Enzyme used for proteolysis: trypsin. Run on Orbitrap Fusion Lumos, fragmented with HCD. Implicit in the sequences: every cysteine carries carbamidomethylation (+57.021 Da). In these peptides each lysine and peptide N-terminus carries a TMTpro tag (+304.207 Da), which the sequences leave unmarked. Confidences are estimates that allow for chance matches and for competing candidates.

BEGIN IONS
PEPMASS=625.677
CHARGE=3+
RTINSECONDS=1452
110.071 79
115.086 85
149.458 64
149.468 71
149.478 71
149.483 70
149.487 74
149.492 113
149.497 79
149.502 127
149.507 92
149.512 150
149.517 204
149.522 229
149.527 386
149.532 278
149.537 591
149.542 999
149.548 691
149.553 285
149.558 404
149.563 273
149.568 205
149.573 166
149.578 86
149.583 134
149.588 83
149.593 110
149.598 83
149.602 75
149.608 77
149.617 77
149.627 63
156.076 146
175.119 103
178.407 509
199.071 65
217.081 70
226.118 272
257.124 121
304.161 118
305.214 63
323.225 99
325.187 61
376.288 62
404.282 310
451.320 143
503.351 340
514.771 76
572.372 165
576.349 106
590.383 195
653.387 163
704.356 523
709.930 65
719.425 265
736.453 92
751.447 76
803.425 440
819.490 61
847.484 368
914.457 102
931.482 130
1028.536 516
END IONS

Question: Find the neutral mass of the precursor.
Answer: Take the m/z, subtract 1.00728, multiply what remains by 3, and you get 1874.009 Da.

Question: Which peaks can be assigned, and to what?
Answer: 175.119: y1 +R; 304.161: y2 +E; 704.356: y6; 803.425: y7 +V; 931.482: y8 +Q; 1028.536: y9 +P; 514.771: y9++; 404.282: b1 +V; 503.351: b2 +V; 590.383: b3 +S; 719.425: b4 +E; 847.484: b5 +Q; 914.457: y8-NH3; 572.372: b3-H2O; 376.288: a1; 819.490: a5; 325.187: int PQV; 305.214: cleaved tag

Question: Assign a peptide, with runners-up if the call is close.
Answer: {"VVSEQPQVGTLEER": "secure"}

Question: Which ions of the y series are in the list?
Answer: y1, y2, y6, y7, y8 and y9.

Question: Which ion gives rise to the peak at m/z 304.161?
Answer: The peak at m/z 304.161 is the ion y2, which here means the last 2 residues (ER), charge 1+.

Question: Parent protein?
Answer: Centriole and centriolar satellite protein OFD1 (OFD1, O75665), residues 697 to 710.